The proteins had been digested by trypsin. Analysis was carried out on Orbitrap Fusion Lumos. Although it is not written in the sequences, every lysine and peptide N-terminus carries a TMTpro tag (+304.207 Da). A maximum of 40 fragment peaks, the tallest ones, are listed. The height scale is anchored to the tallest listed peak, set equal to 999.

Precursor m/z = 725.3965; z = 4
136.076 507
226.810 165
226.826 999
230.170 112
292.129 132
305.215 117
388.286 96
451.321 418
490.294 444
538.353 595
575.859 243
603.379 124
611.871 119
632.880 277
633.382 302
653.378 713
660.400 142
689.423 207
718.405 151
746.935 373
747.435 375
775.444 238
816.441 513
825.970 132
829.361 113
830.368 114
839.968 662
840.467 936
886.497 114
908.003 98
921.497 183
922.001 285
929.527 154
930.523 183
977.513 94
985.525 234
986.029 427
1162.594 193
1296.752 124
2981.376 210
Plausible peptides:
* NAIDKNLDGEYQLYDSK: 0.99
Modified residues: only the fixed ones
Calculated mass: 2897.5592 Da
Cleavages seen: 15 of 16
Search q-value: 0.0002
Observed mass: 2897.557 Da
Order not shown by the fragments: N1-A2
Assigned peaks: 451.32 is y1; 538.35 is y2; 653.38 is y3; 816.44 is y4; 929.53 is y5; 490.29 is b2; 603.38 is b3; 718.41 is b4; 575.86 is b5++; 632.88 is b6++; 689.42 is b7++; 746.94 is b8++; 775.44 is b9++; 839.97 is b10++; 921.50 is b11++; 985.53 is b12++; 292.13 is int. YQ; 136.08 is imm. Y; 305.22 is tag ion; 633.38 is b6++ iso1; 747.44 is b8++ iso1; 840.47 is b10++ iso1; 922.00 is b11++ iso1; 986.03 is b12++ iso1